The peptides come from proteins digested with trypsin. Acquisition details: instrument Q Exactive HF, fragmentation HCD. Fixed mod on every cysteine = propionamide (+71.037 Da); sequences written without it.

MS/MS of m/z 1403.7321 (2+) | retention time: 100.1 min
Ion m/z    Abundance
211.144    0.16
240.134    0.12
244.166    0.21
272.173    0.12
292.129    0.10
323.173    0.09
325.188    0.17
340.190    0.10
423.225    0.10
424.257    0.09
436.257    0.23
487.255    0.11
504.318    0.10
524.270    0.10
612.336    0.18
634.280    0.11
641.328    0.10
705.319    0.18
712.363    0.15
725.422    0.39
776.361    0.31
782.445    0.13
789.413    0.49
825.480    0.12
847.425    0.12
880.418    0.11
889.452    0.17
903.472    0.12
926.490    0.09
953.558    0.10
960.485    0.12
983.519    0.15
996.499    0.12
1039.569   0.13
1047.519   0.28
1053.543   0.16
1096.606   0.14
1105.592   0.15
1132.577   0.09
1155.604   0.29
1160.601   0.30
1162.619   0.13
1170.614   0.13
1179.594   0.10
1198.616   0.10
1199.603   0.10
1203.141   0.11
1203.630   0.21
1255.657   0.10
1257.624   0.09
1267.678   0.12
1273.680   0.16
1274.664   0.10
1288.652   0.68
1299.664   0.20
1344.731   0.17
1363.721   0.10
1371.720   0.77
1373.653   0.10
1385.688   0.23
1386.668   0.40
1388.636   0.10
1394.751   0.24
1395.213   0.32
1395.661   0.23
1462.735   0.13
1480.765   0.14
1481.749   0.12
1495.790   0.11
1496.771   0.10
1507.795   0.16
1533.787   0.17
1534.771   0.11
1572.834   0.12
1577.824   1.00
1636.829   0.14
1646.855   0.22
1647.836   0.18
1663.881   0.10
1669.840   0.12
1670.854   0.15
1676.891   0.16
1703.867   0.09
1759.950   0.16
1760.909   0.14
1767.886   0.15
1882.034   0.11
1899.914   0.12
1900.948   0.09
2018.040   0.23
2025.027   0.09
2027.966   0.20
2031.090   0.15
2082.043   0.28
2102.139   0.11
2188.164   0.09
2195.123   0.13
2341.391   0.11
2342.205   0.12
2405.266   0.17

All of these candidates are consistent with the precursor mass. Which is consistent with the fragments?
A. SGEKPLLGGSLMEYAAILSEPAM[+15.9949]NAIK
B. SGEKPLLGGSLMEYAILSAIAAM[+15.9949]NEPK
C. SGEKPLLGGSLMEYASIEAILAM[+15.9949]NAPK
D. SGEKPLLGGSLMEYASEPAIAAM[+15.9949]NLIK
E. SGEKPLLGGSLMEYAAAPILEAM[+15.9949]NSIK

Option B. Per candidate, the matched b and y ions number 20 for A, 32 for B, 20 for C, 19 for D and 19 for E.

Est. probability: 99%
Matched peaks: 244.166 y2 | 487.255 y4 | 612.336 b6 | 634.280 y5 | 641.328 b13-H2O(2+) | 705.319 y6 | 712.363 y7-CH4SO | 725.422 b7 | 776.361 y7 | 782.445 b8 | 889.452 y8 | 926.490 b10 | 960.485 y9 | 983.519 y10-CH4SO | 1039.569 b11 | 1047.519 y10 | 1096.606 y11-CH4SO | 1160.601 y11 | 1170.614 b12 | 1203.141 y23(2+) | 1255.657 y12-H2O | 1273.680 y12 | 1299.664 b13 | 1344.731 y13 | 1395.213 p-NH3(2+) | 1462.735 b14 | 1507.795 y14 | 1533.787 b15 | 1572.834 y15-CH4SO | 1636.829 y15 | 1646.855 b16 | 1703.867 y16-CH4SO | 1759.950 b17 | 1767.886 y16 | 1900.948 b19-NH3 | 2018.040 y20-CH4SO | 2025.027 y19 | 2031.090 b20 | 2082.043 y20 | 2102.139 b21 | 2195.123 y21 | 2405.266 y23